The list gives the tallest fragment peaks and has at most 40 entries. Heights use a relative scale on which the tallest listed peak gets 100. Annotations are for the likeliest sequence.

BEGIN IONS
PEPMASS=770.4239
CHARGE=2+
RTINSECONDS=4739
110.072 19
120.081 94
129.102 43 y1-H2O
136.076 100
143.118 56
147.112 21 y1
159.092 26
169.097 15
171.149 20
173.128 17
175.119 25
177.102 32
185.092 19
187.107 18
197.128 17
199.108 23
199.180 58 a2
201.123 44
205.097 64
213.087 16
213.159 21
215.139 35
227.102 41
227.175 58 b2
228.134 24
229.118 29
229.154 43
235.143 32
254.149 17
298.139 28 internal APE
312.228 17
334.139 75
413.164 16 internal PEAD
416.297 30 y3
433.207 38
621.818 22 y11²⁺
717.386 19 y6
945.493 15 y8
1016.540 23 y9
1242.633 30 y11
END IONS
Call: LIAPEADLDADLRK [99%]
Chemical formula: C67H114N18O23
Theoretical neutral mass: 1538.8304 Da
Error: +1.8 ppm
Matched intensity: 27%
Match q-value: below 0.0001

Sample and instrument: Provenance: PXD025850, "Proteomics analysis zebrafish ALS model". Biological source: Danio rerio. Protein digestion was performed with trypsin. MS/MS acquired on Q Exactive.